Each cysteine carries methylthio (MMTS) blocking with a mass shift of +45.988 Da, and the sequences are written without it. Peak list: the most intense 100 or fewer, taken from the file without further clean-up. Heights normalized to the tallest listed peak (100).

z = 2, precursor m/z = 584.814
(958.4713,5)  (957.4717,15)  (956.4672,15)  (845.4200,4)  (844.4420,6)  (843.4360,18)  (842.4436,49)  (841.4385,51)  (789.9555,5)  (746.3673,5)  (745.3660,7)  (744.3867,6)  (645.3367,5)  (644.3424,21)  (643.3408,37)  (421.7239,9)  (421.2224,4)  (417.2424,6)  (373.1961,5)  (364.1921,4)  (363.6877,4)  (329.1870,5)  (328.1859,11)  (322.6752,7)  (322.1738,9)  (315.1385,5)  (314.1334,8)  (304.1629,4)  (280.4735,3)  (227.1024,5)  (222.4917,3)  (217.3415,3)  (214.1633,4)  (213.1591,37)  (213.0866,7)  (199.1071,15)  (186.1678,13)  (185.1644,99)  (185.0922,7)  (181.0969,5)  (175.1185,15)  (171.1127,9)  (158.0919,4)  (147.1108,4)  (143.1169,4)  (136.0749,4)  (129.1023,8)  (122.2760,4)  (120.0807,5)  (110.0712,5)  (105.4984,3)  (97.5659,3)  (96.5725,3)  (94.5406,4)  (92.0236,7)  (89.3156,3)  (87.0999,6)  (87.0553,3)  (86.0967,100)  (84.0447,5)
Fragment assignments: y1+ +R 175.1185, y2+ +E 304.1629, y3+ +I 417.2424, y5+ +PE 643.3408, y5++ 322.1738, y6+ +T 744.3867, y7+ +P 841.4385, y7++ 421.2224, y8+ +D 956.4672, b2+ +LV 213.1591, b3+ +D 328.1859, y1-NH3+ 158.0919, y6-H2O++ 363.6877, a2+ 185.1644, int(PT-CO) 171.1127, int(PT-H2O) 181.0969, int(DP-CO) 185.0922, int(PT) 199.1071, int(DP) 213.0866, int(PE) 227.1024, int(DPT) 314.1334, imm E-H2O 84.0447, imm L/I 86.0967, imm L/I M+1 87.0999, a2+ M+1 186.1678, b2+ M+1 214.1633, y5++ M+1 322.6752, b3+ M+1 329.1870, y6-H2O++ M+1 364.1921, y5+ M+1 644.3424, y7+ M+1 842.4436, y8+ M+1 957.4717, y8+ M+2 958.4713
Candidate peptides: {"LVDPTPEIER": "99%"}
Calculated monoisotopic mass: 1167.6136 Da
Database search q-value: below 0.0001
Neutral mass: 1167.613 Da

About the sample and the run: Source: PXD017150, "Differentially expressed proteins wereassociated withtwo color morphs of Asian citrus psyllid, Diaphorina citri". The biological material was derived from Diaphorina citri. Digested with trypsin. The mass spectrometer used for acquisition was Q Exactive.